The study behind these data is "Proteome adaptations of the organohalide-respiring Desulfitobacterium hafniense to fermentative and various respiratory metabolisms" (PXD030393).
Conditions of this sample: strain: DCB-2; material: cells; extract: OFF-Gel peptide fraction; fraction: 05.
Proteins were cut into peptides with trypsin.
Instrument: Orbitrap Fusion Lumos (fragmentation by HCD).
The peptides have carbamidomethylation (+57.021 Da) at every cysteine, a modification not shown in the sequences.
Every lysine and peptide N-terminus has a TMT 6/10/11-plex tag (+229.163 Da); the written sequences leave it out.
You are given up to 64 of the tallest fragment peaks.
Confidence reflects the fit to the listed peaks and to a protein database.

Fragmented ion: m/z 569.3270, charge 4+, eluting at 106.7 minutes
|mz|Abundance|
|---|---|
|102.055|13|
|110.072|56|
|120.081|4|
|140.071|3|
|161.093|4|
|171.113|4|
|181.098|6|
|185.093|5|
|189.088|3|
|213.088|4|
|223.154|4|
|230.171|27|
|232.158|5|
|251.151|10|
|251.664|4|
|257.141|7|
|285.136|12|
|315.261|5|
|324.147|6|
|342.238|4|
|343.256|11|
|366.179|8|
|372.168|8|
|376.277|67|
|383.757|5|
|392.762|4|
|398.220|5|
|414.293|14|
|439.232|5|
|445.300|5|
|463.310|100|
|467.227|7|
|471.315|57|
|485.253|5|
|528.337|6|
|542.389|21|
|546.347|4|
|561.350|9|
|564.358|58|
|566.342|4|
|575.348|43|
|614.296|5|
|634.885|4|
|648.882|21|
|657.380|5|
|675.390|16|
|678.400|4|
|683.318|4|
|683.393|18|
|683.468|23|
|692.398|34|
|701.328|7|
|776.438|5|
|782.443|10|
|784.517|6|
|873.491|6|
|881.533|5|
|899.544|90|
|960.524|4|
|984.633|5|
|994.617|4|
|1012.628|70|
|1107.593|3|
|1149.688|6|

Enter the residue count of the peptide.
The peptide is 17 residues long.

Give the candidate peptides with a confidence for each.
#1 LAGVLTDLHFSPTETSK (confidence 99%)

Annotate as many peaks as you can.
102.055 immonium E; 110.072 immonium H; 120.081 immonium F; 161.093 int TS-CO; 185.093 int SP; 189.088 int TS; 223.154 y2-H2O++; 230.171 whole tag; 232.158 y2++; 251.151 int LH; 257.141 int HF-CO; 285.136 int HF; 315.261 a1+; 343.256 b1+; 366.179 int DLH; 372.168 int HFS; 376.277 y1+; 398.220 int LHF; 414.293 b2+; 445.300 y2-H2O+; 463.310 y2+; 467.227 int TDLH; 471.315 b3+; 485.253 int LHFS; 546.347 y3-H2O+; 564.358 y3+; 566.342 b9-H2O++; 575.348 b9++; 648.882 b10++; 675.390 y4-H2O+; 683.393 b11-H2O++; 683.468 b5+; 692.398 b11++; 776.438 y5-H2O+; 782.443 b13-H2O++; 784.517 b6+; 873.491 y6-H2O+; 881.533 b7-H2O+; 899.544 b7+; 960.524 y7-H2O+; 984.633 a8+; 994.617 b8-H2O+; 1012.628 b8+; 1107.593 y8-H2O+; 1149.688 b9+

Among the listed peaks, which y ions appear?
y1, y2 and y3.

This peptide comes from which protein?
UDP-N-acetylglucosamine 2-epimerase (non-hydrolyzing) (Dhaf_4822, B8FZ65), residues 139 to 155.

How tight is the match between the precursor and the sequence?
By calculation the m/z is 569.3241, which means an error of +5.1 ppm.

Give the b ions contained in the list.
b1, b2, b3, b5, b6, b7, b8, b9, b10 and b11.